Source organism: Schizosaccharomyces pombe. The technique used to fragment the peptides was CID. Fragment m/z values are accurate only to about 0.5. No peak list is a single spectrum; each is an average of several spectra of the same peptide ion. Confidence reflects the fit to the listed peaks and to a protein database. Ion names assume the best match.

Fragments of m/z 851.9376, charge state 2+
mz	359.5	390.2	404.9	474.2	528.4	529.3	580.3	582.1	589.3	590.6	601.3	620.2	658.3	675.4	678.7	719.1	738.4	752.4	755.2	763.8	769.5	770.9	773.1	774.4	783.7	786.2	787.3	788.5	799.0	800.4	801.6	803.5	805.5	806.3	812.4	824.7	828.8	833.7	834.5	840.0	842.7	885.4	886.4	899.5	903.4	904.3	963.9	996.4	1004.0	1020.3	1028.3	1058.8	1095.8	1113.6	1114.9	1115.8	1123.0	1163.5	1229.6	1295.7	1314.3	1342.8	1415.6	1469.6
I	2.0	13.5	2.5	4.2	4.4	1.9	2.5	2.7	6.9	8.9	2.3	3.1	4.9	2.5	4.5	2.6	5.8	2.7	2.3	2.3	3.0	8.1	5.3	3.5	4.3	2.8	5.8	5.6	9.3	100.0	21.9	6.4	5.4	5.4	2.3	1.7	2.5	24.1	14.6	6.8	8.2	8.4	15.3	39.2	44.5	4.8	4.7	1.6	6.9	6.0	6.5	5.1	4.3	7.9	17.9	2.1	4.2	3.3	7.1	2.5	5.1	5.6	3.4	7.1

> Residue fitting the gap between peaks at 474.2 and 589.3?
The spacing of 115.1 matches aspartate (D), whose residue mass is 115.0.

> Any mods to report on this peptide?
Yes. To report: carbamidomethylation on C1.

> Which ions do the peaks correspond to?
390.2 y4, 590.6 y6, 800.4 y8, 899.5 y9, 1114.9 y11, 1229.6 y12, 474.2 b4, 589.3 b5, 903.4 b8, 1113.6 b10, 1469.6 b14, 658.3 b6-H2O, 786.2 b7-H2O, 787.3 b7-NH3, 885.4 b8-H2O, 886.4 b8-NH3, 1295.7 b12-H2O, 842.7 precursor-H2O++, 801.6 y8 M+1, 904.3 b8 M+1, 1115.8 y11 M+1

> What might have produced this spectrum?
C(+57.02)AELDSQVPLSLGVSK
Reliability: firm, 99%
Other candidates: none

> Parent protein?
DNA repair protein rad50 (rad50, Q9UTJ8), residues 131 to 146.

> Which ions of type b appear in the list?
b4, b5, b8, b10 and b14.

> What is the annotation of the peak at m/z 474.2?
Ion: b4. m/z: 474.2. Corresponds to the first 4 residues (CAEL), charge 1+.

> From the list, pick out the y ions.
y4, y6, y8, y9, y11 and y12.